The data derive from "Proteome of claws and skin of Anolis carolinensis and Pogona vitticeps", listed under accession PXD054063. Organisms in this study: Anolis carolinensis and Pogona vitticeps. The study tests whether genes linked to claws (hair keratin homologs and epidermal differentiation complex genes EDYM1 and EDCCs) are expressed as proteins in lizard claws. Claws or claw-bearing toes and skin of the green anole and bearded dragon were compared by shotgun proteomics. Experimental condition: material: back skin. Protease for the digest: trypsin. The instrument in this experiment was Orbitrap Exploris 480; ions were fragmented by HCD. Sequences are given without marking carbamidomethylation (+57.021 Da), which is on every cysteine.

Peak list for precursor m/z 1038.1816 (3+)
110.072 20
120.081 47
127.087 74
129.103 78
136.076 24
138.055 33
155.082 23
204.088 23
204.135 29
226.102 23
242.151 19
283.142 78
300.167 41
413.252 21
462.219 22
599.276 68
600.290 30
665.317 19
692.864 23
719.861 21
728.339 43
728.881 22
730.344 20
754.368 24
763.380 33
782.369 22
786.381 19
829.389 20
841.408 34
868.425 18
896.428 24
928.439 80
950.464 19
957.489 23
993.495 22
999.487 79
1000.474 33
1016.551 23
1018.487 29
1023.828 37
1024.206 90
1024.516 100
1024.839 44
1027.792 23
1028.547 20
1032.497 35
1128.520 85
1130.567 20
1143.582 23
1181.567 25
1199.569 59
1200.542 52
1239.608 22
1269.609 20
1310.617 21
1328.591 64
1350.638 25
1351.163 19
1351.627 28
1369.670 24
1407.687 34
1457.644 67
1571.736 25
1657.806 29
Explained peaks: {"y2": 204.135, "y4": 462.219, "y5": 599.276, "y7": 841.408, "y8": 928.439, "y9": 999.487, "y10": 1128.520, "y11": 1199.569, "y11 2+": 600.290, "y12": 1328.591, "y13": 1457.644, "y15 2+": 829.389, "y24 2+": 1350.638, "b2": 300.167, "b3": 413.252, "b9": 1143.582, "b11 2+": 692.864, "b16 2+": 957.489, "y1-H2O": 129.103, "b2-NH3": 283.142, "b6-NH3": 782.369, "b10-NH3": 1239.608, "b12-NH3 2+": 719.861, "b13-NH3 2+": 763.380, "parent-NH3 3+": 1032.497, "int(QI)": 242.151, "immonium H": 110.072}
Peptide call: K[Carbamyl]QIEQEKSELQASLEEAEASLEHEEGK, fairly high, 90%
Modified residues: carbamylation on K1
Formula: C129H210N36O53
Theoretical neutral mass: 3111.4844 Da
Error: +12.4 ppm
Share of listed intensity explained: 49%
Bond coverage: 15 of 26
Neutral mass: 3111.523 Da
Residues whose order the peaks leave open: K1-Q2, E4-E9, L10-Q11, S13-L14, L21-E22, G26-K27